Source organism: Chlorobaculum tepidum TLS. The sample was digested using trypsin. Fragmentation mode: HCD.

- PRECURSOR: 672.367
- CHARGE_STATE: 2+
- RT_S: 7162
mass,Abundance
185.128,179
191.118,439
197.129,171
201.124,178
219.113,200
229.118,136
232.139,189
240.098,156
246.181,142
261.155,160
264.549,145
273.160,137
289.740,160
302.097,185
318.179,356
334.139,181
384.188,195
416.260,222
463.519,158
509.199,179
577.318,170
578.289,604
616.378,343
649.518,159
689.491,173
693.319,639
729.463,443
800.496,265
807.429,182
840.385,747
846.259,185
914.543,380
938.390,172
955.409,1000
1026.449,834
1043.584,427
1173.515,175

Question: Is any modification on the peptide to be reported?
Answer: No.

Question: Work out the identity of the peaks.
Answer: y2 +GR = 232.14 | y4 +LA = 416.26 | y6 +SI = 616.38 | y7 +L = 729.46 | y8 +A = 800.50 | y9 +N = 914.54 | y10 +E = 1043.58 | y11-H2O 2+ = 577.32

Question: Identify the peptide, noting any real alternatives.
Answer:
- TAQENALSILAGR (confident, 99%)
Further peaks fit a co-eluting peptide: GLFADFDTTSNR, charge 2, m/z 672.31; its peaks: b3 = 318.18 | y5 = 578.29 | y6 = 693.32 | y7 = 840.39 | y8 = 955.41 | y9 = 1026.45 | y10 = 1173.52